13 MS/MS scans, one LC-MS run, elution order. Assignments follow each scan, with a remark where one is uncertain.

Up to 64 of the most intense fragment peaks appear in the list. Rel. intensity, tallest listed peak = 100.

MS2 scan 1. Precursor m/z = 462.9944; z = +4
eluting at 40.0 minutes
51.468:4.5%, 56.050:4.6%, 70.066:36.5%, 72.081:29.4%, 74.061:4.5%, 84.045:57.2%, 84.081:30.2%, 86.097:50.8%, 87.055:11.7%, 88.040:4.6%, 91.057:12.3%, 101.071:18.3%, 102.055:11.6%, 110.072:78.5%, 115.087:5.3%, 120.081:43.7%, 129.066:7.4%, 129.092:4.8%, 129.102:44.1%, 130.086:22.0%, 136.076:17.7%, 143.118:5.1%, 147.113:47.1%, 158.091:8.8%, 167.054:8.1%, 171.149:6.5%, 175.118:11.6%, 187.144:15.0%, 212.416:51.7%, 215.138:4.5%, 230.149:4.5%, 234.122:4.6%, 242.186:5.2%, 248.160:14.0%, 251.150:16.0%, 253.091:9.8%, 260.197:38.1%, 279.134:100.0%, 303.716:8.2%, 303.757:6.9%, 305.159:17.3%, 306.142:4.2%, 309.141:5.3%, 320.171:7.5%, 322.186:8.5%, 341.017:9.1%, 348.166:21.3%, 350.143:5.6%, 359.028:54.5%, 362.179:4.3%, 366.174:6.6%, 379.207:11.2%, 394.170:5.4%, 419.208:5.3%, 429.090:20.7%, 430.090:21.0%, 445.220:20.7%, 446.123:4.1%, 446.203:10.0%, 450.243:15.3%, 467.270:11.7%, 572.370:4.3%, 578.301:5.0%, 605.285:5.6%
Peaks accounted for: 147.113 -> y(1) +K, 74.061 -> y(1)^2, 260.197 -> y(2) +I, 251.150 -> b(2) +LH, 322.186 -> b(3) +A, 379.207 -> b(4) +G, 450.243 -> b(5) +A, 578.301 -> b(6) +Q, 129.102 -> y(1)-H2O, 130.086 -> y(1)-NH3, 242.186 -> y(2)-H2O, 70.066 -> Imm-P, 84.045 -> Imm-E-H2O, 84.081 -> Imm-K-NH3, 86.097 -> Imm-L/I, 87.055 -> Imm-N, 88.040 -> Imm-D, 101.071 -> Imm-Q, 102.055 -> Imm-E, 110.072 -> Imm-H
Best candidate: LHAGAQANESLRPEDIK
Conf.: very likely

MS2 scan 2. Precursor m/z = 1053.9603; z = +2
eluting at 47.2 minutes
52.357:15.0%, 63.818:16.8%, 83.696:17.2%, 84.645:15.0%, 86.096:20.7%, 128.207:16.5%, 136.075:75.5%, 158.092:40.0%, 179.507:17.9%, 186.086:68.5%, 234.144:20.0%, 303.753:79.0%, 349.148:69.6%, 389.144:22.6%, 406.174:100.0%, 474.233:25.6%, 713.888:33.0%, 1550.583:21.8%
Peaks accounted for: 234.144 -> y(2) +SK, 186.086 -> b(2) +NA, 349.148 -> b(3) +Y, 406.174 -> b(4) +G, 389.144 -> b(4)-NH3, 158.092 -> a(2), 86.096 -> Imm-L/I, 136.075 -> Imm-Y
Best candidate: NAYGIGDEPAVDAGPDESDSK
Conf.: toss-up

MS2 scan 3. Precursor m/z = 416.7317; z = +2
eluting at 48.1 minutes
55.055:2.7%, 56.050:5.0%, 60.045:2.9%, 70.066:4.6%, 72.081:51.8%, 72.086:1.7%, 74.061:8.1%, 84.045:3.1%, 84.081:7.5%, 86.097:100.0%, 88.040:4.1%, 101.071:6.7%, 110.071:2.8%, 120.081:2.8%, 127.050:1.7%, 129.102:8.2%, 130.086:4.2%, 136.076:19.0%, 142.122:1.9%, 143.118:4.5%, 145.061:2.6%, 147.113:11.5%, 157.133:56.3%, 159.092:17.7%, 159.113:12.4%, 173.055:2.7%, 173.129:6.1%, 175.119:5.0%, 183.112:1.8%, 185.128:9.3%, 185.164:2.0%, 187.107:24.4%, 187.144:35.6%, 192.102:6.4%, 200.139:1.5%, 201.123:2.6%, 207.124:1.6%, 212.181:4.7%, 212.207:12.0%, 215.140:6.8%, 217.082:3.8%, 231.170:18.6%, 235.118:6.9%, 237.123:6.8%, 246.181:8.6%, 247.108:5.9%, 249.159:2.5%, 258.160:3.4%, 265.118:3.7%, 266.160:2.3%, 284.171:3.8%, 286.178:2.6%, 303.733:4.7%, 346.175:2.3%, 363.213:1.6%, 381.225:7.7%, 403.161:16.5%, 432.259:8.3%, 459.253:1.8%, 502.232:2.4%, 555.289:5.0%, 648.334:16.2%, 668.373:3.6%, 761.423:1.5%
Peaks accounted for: 147.113 -> y(1) +K, 246.181 -> y(2) +V, 432.259 -> y(3) +W, 648.334 -> y(5) +SE, 761.423 -> y(6) +L, 185.128 -> b(2) +AL, 129.102 -> y(1)-H2O, 130.086 -> y(1)-NH3, 157.133 -> a(2), 173.129 -> internal LS-CO, 183.112 -> internal LS-H2O, 201.123 -> internal LS, 217.082 -> internal SE, 403.161 -> internal SEW, 502.232 -> internal SEWV, 60.045 -> Imm-S, 72.081 -> Imm-V, 84.045 -> Imm-E-H2O, 84.081 -> Imm-K-NH3, 86.097 -> Imm-L/I, 159.092 -> Imm-W
Best candidate: ALSEWVK
Conf.: very likely

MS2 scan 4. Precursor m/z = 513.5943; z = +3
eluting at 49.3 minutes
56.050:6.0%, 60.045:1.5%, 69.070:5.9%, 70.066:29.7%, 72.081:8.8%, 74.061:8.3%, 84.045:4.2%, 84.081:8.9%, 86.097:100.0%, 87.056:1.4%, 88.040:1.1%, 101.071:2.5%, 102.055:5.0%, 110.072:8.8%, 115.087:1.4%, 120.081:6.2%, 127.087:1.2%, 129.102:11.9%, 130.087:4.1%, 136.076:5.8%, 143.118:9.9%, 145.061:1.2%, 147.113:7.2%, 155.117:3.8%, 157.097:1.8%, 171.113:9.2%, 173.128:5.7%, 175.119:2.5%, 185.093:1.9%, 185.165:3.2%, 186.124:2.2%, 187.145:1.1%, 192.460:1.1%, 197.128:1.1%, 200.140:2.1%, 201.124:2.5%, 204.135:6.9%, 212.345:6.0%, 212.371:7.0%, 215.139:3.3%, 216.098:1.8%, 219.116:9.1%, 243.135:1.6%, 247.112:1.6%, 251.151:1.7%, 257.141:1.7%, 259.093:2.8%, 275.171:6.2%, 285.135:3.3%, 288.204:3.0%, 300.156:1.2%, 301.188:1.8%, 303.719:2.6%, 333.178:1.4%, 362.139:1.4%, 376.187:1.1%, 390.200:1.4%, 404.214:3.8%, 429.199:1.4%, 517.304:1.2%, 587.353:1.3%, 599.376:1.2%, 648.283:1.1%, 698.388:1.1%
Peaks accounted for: 147.113 -> y(1) +K, 74.061 -> y(1)^2, 204.135 -> y(2) +G, 275.171 -> y(3) +A, 390.200 -> y(4) +D, 648.283 -> y(6) +EE, 171.113 -> b(2) +IG, 129.102 -> y(1)-H2O, 130.087 -> y(1)-NH3, 186.124 -> y(2)-H2O, 143.118 -> a(2), 215.139 -> internal IE-CO, 243.135 -> internal IE, 251.151 -> internal LH, 259.093 -> internal EE, 300.156 -> internal GIE, 429.199 -> internal GIEE, 72.081 -> Imm-V, 84.045 -> Imm-E-H2O, 84.081 -> Imm-K-NH3, 86.097 -> Imm-L/I, 88.040 -> Imm-D, 102.055 -> Imm-E, 110.072 -> Imm-H
Best candidate: IGIEELHVEEDAGK
Conf.: very likely

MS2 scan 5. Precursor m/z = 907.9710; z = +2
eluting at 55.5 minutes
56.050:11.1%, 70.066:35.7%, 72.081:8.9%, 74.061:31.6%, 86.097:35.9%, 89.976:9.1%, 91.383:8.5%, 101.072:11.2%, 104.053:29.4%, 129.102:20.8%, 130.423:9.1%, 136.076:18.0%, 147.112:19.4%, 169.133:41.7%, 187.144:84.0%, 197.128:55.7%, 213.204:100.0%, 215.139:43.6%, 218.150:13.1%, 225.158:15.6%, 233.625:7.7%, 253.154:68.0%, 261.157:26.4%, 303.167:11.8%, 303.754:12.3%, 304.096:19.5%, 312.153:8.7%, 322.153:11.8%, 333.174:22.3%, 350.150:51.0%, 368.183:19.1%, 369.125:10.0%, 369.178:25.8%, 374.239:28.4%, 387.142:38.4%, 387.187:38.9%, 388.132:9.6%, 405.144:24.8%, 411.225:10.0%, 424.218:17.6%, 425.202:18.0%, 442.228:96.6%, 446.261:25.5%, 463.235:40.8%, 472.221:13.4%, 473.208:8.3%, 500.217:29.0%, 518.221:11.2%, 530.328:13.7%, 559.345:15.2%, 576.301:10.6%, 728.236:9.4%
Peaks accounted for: 147.112 -> y(1) +K, 261.157 -> y(2) +N, 374.239 -> y(3) +L, 530.328 -> y(5) +GV, 215.139 -> b(2) +TL, 387.187 -> b(4) +DG, 518.221 -> b(5) +M, 129.102 -> y(1)-H2O, 197.128 -> b(2)-H2O, 312.153 -> b(3)-H2O, 369.178 -> b(4)-H2O, 500.217 -> b(5)-H2O, 74.061 -> a(1), 187.144 -> a(2), 304.096 -> internal DGM, 411.225 -> internal PVVD, 70.066 -> Imm-P, 72.081 -> Imm-V, 86.097 -> Imm-L/I, 101.072 -> Imm-Q, 104.053 -> Imm-M
Best candidate: TLDGMPVVDTQQGVLNK
Conf.: very likely

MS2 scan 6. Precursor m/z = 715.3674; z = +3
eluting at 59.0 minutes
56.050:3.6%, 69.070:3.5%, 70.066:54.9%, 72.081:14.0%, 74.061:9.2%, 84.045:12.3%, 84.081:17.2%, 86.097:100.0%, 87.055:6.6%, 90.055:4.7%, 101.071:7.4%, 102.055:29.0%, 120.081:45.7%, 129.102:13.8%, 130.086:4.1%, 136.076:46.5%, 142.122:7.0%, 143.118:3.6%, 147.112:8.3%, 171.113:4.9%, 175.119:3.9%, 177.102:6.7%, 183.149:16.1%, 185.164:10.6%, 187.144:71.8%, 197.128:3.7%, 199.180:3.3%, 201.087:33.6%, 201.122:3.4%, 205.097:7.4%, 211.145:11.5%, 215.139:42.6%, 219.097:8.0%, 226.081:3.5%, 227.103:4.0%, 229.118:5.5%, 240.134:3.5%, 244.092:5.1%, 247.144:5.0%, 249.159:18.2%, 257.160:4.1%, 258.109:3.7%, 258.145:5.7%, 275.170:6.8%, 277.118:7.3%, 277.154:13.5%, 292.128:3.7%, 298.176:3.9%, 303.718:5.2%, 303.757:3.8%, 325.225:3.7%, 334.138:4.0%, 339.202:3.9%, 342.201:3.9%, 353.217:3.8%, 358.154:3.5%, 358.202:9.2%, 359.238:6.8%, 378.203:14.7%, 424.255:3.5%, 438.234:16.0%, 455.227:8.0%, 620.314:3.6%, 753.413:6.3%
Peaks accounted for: 175.119 -> y(1) +R, 359.238 -> y(3) +IA, 215.139 -> b(2) +TI, 378.203 -> b(3) +Y, 197.128 -> b(2)-H2O, 74.061 -> a(1), 187.144 -> a(2), 143.118 -> internal GL-CO, 171.113 -> internal GL, 201.122 -> internal LD-CO, 227.103 -> internal EP, 229.118 -> internal LD, 249.159 -> internal IY-CO, 277.154 -> internal IY, 342.201 -> internal ILD, 70.066 -> Imm-P, 84.045 -> Imm-E-H2O, 86.097 -> Imm-L/I, 102.055 -> Imm-E, 136.076 -> Imm-Y
Best candidate: TIYILDEPTTGLHTDDIAR
Conf.: toss-up
Competing matches: LTYSGNSTNEPLITTLYQK selected as M+1 - long shot

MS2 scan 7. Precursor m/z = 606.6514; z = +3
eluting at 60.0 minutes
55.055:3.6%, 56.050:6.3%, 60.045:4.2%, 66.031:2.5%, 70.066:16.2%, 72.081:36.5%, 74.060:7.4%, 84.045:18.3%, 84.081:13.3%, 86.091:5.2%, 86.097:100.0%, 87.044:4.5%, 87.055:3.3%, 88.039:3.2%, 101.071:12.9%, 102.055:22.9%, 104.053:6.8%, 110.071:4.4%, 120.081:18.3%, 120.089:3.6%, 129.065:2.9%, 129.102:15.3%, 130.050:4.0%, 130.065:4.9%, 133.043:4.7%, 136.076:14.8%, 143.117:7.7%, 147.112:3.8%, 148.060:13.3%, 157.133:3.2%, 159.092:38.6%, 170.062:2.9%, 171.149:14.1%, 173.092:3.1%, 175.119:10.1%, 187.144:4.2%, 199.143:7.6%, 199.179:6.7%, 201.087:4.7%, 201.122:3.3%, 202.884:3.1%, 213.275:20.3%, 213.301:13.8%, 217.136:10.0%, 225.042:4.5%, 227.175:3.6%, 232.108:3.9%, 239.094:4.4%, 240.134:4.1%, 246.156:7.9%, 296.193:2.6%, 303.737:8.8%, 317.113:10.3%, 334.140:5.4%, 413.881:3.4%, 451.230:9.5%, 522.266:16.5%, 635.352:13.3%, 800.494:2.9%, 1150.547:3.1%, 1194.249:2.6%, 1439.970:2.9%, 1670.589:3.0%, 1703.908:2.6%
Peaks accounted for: 175.119 -> y(1) +R, 451.230 -> y(3) +FE, 522.266 -> y(4) +A, 635.352 -> y(5) +L, 240.134 -> b(2)-NH3, 120.081 -> b(2)-H2O^2, 84.045 -> Imm-E-H2O, 84.081 -> Imm-K-NH3, 86.097 -> Imm-L/I, 88.039 -> Imm-D, 101.071 -> Imm-Q, 102.055 -> Imm-E
Best candidate: KQDLQEAEQLLAFER
Conf.: very likely

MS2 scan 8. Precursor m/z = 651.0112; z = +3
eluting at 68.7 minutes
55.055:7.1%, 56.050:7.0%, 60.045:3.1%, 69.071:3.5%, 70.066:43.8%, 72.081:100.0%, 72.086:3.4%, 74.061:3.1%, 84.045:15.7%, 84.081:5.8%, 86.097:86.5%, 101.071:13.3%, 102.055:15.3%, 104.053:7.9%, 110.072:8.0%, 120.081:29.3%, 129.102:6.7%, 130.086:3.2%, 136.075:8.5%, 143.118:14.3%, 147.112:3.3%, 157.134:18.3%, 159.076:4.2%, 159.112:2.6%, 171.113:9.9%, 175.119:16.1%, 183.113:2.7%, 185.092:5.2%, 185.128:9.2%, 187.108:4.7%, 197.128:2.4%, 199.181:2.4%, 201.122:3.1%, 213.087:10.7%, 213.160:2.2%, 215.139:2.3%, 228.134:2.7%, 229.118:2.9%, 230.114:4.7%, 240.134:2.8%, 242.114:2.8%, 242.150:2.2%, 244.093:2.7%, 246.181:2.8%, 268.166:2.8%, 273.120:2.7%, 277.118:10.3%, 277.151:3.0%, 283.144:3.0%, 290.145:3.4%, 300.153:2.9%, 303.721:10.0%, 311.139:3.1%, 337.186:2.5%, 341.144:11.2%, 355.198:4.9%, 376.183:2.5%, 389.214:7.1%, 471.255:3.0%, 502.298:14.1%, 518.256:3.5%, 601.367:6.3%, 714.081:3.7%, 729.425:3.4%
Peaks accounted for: 175.119 -> y(1) +R, 290.145 -> y(2) +D, 389.214 -> y(3) +V, 502.298 -> y(4) +L, 601.367 -> y(5) +V, 729.425 -> y(6) +Q, 471.255 -> y(8)^2 +PD, 187.108 -> b(2) +VS, 273.120 -> y(2)-NH3, 240.134 -> b(3)-H2O, 159.112 -> a(2), 159.076 -> internal SA, 185.092 -> internal PD-CO, 197.128 -> internal VP, 201.122 -> internal EV-CO, 213.087 -> internal PD, 213.160 -> internal VL, 215.139 -> internal TL, 228.134 -> internal QV, 229.118 -> internal EV, 244.093 -> internal DQ, 277.118 -> internal FE, 283.144 -> internal YF-CO, 311.139 -> internal YF, 341.144 -> internal PDQ, 376.183 -> internal FEV, 60.045 -> Imm-S, 70.066 -> Imm-P, 72.081 -> Imm-V, 74.061 -> Imm-T, 84.045 -> Imm-E-H2O, 86.097 -> Imm-L/I, 101.071 -> Imm-Q, 102.055 -> Imm-E, 120.081 -> Imm-F, 136.075 -> Imm-Y
Best candidate: VSATLYFEVPDQVLVDR
Conf.: near certain

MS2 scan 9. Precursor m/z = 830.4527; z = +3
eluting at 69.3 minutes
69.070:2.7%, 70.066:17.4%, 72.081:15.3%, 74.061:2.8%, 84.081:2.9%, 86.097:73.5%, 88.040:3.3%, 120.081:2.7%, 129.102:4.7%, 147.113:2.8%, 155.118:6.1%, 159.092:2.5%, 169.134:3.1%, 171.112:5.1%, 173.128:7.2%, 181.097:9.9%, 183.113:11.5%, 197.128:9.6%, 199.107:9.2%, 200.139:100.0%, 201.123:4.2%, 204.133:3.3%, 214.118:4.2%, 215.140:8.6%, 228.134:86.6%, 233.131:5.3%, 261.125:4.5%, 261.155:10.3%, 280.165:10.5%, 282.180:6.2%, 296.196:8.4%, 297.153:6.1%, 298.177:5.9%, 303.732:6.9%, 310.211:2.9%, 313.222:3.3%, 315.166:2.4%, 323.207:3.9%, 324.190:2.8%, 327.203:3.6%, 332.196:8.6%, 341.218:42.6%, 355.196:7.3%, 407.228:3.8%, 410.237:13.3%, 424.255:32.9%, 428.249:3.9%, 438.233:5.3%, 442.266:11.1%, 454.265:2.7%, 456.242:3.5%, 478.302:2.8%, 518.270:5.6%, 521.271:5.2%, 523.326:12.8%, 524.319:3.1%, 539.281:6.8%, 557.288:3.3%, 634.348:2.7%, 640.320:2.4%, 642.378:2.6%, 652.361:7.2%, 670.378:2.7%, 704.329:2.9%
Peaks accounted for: 147.113 -> y(1) +K, 74.061 -> y(1)^2, 204.133 -> y(2) +G, 261.155 -> y(3) +G, 332.196 -> y(4) +A, 518.270 -> y(5) +W, 704.329 -> y(7) +GE, 640.320 -> y(12)^2, 228.134 -> b(2) +NL, 341.218 -> b(3) +I, 442.266 -> b(4) +T, 129.102 -> y(1)-H2O, 315.166 -> y(4)-NH3, 323.207 -> b(3)-H2O, 324.190 -> b(3)-NH3, 424.255 -> b(4)-H2O, 523.326 -> b(5)-H2O, 200.139 -> a(2), 313.222 -> a(3), 169.134 -> internal VP-CO, 171.112 -> internal LG, 173.128 -> internal TV-CO, 181.097 -> internal PT-H2O, 183.113 -> internal TV-H2O, 197.128 -> internal VP, 199.107 -> internal PT, 201.123 -> internal TV, 215.140 -> internal IT, 280.165 -> internal TVP-H2O, 298.177 -> internal TVP, 355.196 -> internal PTVG, 456.242 -> internal PTVGT, 557.288 -> internal PTVGTT, 70.066 -> Imm-P, 72.081 -> Imm-V, 84.081 -> Imm-K-NH3, 86.097 -> Imm-L/I, 159.092 -> Imm-W
Best candidate: NLITVPTVGTTIPHEVLGEWAGGK
Conf.: very likely

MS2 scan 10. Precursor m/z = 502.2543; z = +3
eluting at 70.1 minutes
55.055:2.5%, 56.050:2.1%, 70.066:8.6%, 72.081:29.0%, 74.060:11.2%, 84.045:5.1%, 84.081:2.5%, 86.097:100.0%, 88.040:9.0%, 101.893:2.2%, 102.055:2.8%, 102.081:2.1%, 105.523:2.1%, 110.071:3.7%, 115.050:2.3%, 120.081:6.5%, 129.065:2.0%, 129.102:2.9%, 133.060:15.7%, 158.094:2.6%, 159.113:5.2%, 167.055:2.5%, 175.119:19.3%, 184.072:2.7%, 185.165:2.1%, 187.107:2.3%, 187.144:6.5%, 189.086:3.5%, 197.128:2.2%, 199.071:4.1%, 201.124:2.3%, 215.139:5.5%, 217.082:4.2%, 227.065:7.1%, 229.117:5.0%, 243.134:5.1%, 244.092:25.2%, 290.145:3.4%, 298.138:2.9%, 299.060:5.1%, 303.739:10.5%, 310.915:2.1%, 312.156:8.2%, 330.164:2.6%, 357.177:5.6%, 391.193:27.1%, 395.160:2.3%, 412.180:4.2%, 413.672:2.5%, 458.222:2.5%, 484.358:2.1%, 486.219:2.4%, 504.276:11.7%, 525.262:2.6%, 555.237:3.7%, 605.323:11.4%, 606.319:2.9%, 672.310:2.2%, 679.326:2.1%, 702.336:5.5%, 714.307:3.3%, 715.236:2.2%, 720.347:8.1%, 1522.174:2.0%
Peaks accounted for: 175.119 -> y(1) +R, 290.145 -> y(2) +D, 391.193 -> y(3) +T, 504.276 -> y(4) +L, 605.323 -> y(5) +T, 720.347 -> y(6) +D, 244.092 -> b(2) +DQ, 357.177 -> b(3) +L, 486.219 -> b(4) +E, 158.094 -> y(1)-NH3, 702.336 -> y(6)-H2O, 227.065 -> b(2)-NH3, 555.237 -> b(5)-H2O, 88.040 -> a(1), 458.222 -> a(4), 159.113 -> internal SV-CO, 187.107 -> internal SV, 187.144 -> internal TL-CO, 189.086 -> internal ES-CO, 197.128 -> internal TL-H2O, 199.071 -> internal ES-H2O, 201.124 -> internal LD-CO, 215.139 -> internal TL, 217.082 -> internal ES, 229.117 -> internal LD, 243.134 -> internal LE, 312.156 -> internal LES-H2O, 330.164 -> internal LES, 72.081 -> Imm-V, 74.060 -> Imm-T, 84.045 -> Imm-E-H2O, 86.097 -> Imm-L/I, 102.055 -> Imm-E
Best candidate: DQLESVLDTLTDR
Conf.: near certain

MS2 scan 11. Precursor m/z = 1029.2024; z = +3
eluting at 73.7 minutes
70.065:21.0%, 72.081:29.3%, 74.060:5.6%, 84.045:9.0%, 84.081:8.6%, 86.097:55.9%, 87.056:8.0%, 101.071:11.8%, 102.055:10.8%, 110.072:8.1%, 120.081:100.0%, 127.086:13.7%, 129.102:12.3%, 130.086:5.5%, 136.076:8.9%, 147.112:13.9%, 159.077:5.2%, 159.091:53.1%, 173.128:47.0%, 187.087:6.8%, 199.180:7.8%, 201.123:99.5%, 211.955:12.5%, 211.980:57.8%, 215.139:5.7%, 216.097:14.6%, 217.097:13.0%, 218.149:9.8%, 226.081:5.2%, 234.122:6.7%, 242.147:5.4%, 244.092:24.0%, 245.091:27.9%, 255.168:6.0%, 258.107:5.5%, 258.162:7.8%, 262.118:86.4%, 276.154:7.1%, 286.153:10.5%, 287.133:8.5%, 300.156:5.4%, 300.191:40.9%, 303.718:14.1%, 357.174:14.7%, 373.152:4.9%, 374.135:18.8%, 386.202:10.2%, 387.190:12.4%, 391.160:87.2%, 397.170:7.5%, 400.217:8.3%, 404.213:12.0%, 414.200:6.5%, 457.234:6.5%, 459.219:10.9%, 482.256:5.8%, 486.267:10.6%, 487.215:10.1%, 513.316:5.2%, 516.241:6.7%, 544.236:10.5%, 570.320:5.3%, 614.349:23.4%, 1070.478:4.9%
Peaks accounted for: 147.112 -> y(1) +K, 74.060 -> y(1)^2, 276.154 -> y(2) +E, 404.213 -> y(3) +Q, 614.349 -> y(5) +PI, 262.118 -> b(2) +FN, 391.160 -> b(3) +E, 129.102 -> y(1)-H2O, 130.086 -> y(1)-NH3, 386.202 -> y(3)-H2O, 387.190 -> y(3)-NH3, 245.091 -> b(2)-NH3, 373.152 -> b(3)-H2O, 374.135 -> b(3)-NH3, 487.215 -> b(4)-NH3, 544.236 -> b(5)-NH3, 234.122 -> a(2), 173.128 -> internal LS-CO, 201.123 -> internal LS, 216.097 -> internal SQ, 226.081 -> internal NE-H2O, 242.147 -> internal LQ, 244.092 -> internal NE, 258.107 -> internal QE, 287.133 -> internal SQA, 300.156 -> internal ELG, 357.174 -> internal NEL, 400.217 -> internal LSQA, 414.200 -> internal NELG, 70.065 -> Imm-P, 72.081 -> Imm-V, 84.045 -> Imm-E-H2O, 84.081 -> Imm-K-NH3, 86.097 -> Imm-L/I, 87.056 -> Imm-N, 101.071 -> Imm-Q, 102.055 -> Imm-E, 110.072 -> Imm-H, 120.081 -> Imm-F, 136.076 -> Imm-Y
Best candidate: FNELGLSQAILQSIEAHGYVEATPIQEK
Conf.: toss-up

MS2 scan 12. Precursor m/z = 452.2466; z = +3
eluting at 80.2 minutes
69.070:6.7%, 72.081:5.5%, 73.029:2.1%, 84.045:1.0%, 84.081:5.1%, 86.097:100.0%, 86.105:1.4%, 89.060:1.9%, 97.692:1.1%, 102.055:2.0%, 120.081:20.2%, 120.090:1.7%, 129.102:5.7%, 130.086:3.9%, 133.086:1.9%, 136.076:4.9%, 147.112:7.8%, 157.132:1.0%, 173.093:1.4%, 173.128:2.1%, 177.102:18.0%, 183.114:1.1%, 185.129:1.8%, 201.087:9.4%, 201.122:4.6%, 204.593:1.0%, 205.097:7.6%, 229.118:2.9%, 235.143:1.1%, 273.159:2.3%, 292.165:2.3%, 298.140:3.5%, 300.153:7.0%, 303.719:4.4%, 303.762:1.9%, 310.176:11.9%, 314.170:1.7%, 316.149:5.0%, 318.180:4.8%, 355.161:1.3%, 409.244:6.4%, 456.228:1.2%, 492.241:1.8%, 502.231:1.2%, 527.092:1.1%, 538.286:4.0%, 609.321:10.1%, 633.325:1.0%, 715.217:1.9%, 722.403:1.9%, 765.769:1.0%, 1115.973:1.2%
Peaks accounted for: 147.112 -> y(1) +K, 310.176 -> y(2) +Y, 409.244 -> y(3) +V, 538.286 -> y(4) +E, 609.321 -> y(5) +A, 722.403 -> y(6) +I, 205.097 -> b(2) +GF, 318.180 -> b(3) +L, 633.325 -> b(6) +SDI, 129.102 -> y(1)-H2O, 130.086 -> y(1)-NH3, 292.165 -> y(2)-H2O, 502.231 -> b(5)-H2O, 177.102 -> a(2), 157.132 -> internal IA-CO, 173.093 -> internal AE-CO, 173.128 -> internal LS-CO, 183.114 -> internal LS-H2O, 185.129 -> internal IA, 201.087 -> internal AE, 201.122 -> internal LS, 229.118 -> internal DI, 298.140 -> internal LSD-H2O, 300.153 -> internal AEV, 314.170 -> internal IAE, 316.149 -> internal LSD, 72.081 -> Imm-V, 84.045 -> Imm-E-H2O, 84.081 -> Imm-K-NH3, 86.097 -> Imm-L/I, 102.055 -> Imm-E, 120.081 -> Imm-F, 136.076 -> Imm-Y
Best candidate: GFLSDIIAEVYK
Conf.: near certain

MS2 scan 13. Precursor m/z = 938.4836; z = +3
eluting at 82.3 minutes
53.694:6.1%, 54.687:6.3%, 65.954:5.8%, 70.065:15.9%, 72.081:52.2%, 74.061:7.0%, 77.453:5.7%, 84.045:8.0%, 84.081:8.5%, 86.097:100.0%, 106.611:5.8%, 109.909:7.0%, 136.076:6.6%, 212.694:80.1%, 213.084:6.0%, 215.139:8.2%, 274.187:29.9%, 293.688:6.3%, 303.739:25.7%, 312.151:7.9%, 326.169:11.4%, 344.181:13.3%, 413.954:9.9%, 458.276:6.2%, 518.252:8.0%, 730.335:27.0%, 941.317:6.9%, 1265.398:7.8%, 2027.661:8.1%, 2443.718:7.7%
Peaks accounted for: 274.187 -> y(2) +VR, 518.252 -> y(4) +ED, 730.335 -> y(6) +PD, 215.139 -> b(2) +LT, 344.181 -> b(3) +E, 326.169 -> b(3)-H2O, 70.065 -> Imm-P, 72.081 -> Imm-V, 74.061 -> Imm-T, 84.045 -> Imm-E-H2O, 86.097 -> Imm-L/I
Best candidate: LTEIEEEIQSLVIDTAVTVPDEDVR
Conf.: toss-up

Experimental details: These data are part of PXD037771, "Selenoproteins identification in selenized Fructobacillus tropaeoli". The biological source of the sample is Fructobacillus tropaeoli. The study examines how the lactic acid bacterium Fructobacillus tropaeoli CRL 2034 makes selenoproteins. Cells were grown with 0 or 5 ppm selenium, and their cell-free extracts were separated by size-exclusion chromatography with selenium detection by ICP-MS. The main selenium peak was then digested and analysed by shotgun proteomics. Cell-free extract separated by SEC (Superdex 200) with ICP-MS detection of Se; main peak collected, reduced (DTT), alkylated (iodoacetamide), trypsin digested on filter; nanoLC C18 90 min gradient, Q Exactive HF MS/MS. Proteins were cut into peptides with trypsin. Fragmentation: HCD; instrument: Q Exactive HF.